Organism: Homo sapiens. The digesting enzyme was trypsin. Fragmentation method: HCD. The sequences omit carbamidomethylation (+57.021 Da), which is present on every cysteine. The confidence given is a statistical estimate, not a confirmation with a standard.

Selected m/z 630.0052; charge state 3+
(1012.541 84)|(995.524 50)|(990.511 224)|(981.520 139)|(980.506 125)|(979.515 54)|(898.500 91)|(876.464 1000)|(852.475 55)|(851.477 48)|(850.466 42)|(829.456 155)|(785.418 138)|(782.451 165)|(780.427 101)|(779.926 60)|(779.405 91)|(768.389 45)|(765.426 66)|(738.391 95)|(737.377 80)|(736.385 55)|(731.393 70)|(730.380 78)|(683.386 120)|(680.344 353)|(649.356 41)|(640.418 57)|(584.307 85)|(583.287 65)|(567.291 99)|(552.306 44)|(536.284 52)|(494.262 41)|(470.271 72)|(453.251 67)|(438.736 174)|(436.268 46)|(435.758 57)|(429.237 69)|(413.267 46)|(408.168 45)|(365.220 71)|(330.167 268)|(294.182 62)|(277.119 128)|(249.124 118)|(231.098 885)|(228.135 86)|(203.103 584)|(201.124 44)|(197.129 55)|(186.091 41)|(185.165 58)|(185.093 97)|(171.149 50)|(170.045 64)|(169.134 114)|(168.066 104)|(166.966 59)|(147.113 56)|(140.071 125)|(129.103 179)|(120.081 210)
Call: TEVVKNNLNPVWEAFK
Match probability: 99%
Intensity explained: 67%
Backbone bonds with an ion: 12 of 15
Protein match: Copine-7 (CPNE7, Q9UBL6)
Residues: 271-286
Protein's organism: Homo sapiens
Order taken from the database: T1-E2, K5-N7
Explained peaks: [(147.113, "y1+ +K"), (294.182, "y2+ +F"), (365.220, "y3+ +A"), (494.262, "y4+ +E"), (680.344, "y5+ +W"), (779.405, "y6+ +V"), (876.464, "y7+ +P"), (438.736, "y7++"), (990.511, "y8+ +N"), (552.306, "y9++ +L"), (779.926, "y13++"), (829.456, "y14++ +V"), (231.098, "b2+ +TE"), (330.167, "b3+ +V"), (429.237, "b4+ +V"), (785.418, "b7+ +KNN"), (898.500, "b8+ +L"), (1012.541, "b9+ +N"), (129.103, "y1-H2O+"), (768.389, "b7-NH3+"), (995.524, "b9-NH3+"), (203.103, "a2+"), (169.134, "int(PV-CO)"), (197.129, "int(PV)"), (228.135, "int(NL)"), (470.271, "int(KNNL)"), (583.287, "int(PVWEA)"), (120.081, "Imm-F"), (780.427, "y13++ isotope")]